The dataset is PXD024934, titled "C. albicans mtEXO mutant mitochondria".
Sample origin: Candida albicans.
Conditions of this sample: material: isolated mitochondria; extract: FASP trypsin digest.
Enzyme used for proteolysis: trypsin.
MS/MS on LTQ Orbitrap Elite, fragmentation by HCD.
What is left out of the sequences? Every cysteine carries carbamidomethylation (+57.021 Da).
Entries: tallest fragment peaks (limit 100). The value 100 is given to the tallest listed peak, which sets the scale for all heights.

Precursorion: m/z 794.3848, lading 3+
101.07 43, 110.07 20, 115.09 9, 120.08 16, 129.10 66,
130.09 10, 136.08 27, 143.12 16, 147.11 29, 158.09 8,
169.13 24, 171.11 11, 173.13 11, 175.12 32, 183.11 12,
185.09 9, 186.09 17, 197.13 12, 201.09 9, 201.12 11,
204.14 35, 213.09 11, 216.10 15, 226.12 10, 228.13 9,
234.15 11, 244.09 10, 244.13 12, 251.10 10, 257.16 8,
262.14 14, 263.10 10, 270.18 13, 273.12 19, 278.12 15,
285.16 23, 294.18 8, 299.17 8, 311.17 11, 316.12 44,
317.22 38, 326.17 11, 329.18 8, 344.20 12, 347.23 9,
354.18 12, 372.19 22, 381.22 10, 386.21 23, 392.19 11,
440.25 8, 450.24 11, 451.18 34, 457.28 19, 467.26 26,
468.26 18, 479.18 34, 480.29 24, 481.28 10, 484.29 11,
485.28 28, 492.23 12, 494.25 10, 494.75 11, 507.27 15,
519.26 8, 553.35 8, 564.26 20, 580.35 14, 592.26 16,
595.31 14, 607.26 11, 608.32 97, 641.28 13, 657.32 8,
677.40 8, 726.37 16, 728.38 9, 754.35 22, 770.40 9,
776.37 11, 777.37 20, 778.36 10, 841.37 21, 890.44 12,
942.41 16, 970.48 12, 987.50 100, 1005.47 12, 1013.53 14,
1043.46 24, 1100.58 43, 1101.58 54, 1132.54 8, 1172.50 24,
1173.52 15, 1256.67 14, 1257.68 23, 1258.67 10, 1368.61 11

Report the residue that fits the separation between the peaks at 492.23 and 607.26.
The residue mass of aspartate (D) is 115.03, which matches the gap of 115.03.

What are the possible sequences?
#1 VADKNELKDPVETTSFDTEDK (0.99)

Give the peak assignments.
F immonium	120.08
y1-H2O	129.10
y1-NH3	130.09
a2	143.12
y1	147.11
b2	171.11
y2-H2O	244.13
y2	262.14
y4	492.23
b9++	507.27
y5	607.26
b6	657.32
b7	770.40
y7	841.37
y8	942.41
b9	1013.53
y9	1043.46
y20-H2O++	1132.54
y10	1172.50
y12	1368.61
Probable co-eluting peptide: LSQGVLPYNEHLSK, 2+, precursor 792.93. Ions: b2 201.12, y2 234.15, b3 329.18, y3 347.23, b4 386.21, y4 484.29, b5 485.28, y7 890.44, y8 987.50, y9 1100.58, y11 1256.67